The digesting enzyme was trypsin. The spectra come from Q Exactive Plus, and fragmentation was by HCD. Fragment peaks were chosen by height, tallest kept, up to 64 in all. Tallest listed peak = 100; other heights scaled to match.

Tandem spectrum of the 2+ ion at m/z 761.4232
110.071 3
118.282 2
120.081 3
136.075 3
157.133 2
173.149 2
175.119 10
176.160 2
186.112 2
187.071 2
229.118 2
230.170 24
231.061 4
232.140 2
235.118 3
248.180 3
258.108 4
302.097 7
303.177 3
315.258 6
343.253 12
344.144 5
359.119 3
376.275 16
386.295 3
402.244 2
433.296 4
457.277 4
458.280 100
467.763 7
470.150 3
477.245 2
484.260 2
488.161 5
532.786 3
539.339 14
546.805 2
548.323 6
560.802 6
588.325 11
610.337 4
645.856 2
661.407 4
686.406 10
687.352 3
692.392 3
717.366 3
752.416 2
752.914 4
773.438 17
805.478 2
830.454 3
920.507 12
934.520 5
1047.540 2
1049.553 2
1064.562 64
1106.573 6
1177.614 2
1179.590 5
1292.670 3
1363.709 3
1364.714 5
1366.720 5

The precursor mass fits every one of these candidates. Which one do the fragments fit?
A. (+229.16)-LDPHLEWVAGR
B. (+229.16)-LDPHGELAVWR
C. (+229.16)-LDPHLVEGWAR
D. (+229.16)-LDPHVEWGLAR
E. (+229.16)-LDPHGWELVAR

Candidate A. b and y ion matches: 20 for A, 10 for B, 11 for C, 11 for D and 11 for E.

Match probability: 0.99
Peak annotations: {"110.071": "immonium H", "175.119": "y1", "230.170": "tag ion", "232.140": "y2", "235.118": "int PH", "303.177": "y3", "315.258": "a1", "343.253": "b1", "402.244": "y4", "458.280": "b2", "467.763": "b6++", "477.245": "int PHLE", "484.260": "y8++", "532.786": "y9++", "560.802": "b7++", "588.325": "y5", "610.337": "b8++", "645.856": "b9++", "692.392": "b4", "717.366": "y6", "752.416": "parent-H2O++", "752.914": "parent-NH3++", "805.478": "b5", "830.454": "y7", "934.520": "b6", "1047.540": "y9-NH3", "1064.562": "y9", "1179.590": "y10"}